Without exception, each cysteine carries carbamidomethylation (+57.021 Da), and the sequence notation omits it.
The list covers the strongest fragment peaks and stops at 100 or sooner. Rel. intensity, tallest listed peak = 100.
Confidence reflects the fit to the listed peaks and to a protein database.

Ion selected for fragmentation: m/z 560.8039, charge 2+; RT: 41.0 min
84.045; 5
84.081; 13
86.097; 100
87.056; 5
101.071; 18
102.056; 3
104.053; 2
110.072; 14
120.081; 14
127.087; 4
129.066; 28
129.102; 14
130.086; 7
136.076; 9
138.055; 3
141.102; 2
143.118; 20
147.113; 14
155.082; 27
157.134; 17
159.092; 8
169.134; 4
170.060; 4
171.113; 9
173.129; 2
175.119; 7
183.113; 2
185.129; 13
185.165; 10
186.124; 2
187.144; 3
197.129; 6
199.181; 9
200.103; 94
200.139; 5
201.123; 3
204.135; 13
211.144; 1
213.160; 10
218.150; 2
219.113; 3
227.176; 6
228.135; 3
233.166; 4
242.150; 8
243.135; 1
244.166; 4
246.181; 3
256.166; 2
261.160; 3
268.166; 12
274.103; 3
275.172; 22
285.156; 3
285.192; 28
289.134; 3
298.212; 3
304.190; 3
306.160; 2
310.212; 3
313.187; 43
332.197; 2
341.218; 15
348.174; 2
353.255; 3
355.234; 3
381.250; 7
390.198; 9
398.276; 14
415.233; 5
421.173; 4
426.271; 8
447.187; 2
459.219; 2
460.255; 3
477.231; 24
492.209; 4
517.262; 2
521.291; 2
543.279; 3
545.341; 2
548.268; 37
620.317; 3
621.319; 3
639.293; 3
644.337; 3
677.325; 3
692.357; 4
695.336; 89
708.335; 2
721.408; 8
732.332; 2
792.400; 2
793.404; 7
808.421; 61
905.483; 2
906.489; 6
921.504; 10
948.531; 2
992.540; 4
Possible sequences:
1) GAALLFASDAGK 0.99
Mods: none | Molecular formula: C50H81N13O16 | Calculated mass: 1119.5924 Da | Precursor mass error: +0.7 ppm | Explained intensity: 70% | Backbone bonds with an ion: 10 of 11 | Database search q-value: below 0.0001 | Protein match: SDR family oxidoreductase (H16_A1531, Q0KBF8) | Measured neutral mass: 1119.593 Da | Order not shown by the fragments: G1-A2
Interpreted peaks:
86.097	imm(L/I)
200.103	b3
695.336	y7
808.421	y8
313.187	b4
548.268	y6
285.192	a4
129.066	b2
477.231	y5
275.172	y3
101.071	a2
157.134	internal-AL-CO
147.113	y1
398.276	a5
129.102	y1-H2O
120.081	imm(F)
204.135	y2
84.081	imm(K-NH3)
185.129	internal-AL
921.504	y9
390.198	y4
199.181	internal-LL-CO
426.271	b5
130.086	y1-NH3
227.176	internal-LL
233.166	internal-LF-CO
421.173	internal-FASD
992.540	y10
261.160	internal-LF
677.325	y7-H2O
219.113	internal-FA
274.103	internal-ASD
298.212	internal-ALL
332.197	internal-LFA
348.174	y7^2
256.166	internal-AAL
186.124	y2-H2O
459.219	y5-H2O

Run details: Organism: Cupriavidus necator H16. The sample: strain: H16 (DSM 428); genome: GCA_000009285.2; material: whole cells; setting: chemostat steady state; medium: minimal medium, ammonium limitation (fructose carbon source); dilution rate: 0.25 per hour. Enzymatic digestion was performed using trypsin. Fragment spectra were generated by HCD and measured on Q Exactive HF.